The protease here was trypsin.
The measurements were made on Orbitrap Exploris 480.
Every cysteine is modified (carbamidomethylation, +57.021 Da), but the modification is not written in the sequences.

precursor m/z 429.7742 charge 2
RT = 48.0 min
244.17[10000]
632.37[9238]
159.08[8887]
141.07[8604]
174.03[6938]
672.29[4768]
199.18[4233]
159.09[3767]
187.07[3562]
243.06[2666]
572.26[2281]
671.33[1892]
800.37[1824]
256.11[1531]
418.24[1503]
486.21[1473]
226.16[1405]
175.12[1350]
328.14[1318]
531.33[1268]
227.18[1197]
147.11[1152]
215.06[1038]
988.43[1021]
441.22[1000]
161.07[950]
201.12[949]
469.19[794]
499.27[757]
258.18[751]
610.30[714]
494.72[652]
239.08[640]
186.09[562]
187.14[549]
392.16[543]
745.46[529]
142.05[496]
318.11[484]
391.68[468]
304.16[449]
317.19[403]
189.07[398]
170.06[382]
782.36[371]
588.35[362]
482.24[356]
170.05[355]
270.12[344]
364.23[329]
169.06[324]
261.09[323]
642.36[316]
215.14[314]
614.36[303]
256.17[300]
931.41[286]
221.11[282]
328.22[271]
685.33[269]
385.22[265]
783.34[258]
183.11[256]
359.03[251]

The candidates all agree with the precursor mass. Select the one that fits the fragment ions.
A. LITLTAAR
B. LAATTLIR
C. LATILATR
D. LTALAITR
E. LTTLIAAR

Answer: A

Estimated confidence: 0.99
Fragment annotation: y1 (175.12), a2 (199.18), b2 (227.18), y3 (317.19), b3 (328.22), y7-H2O++ (364.23), y4 (418.24), y5 (531.33), y6-H2O (614.36), y6 (632.37), y7 (745.46)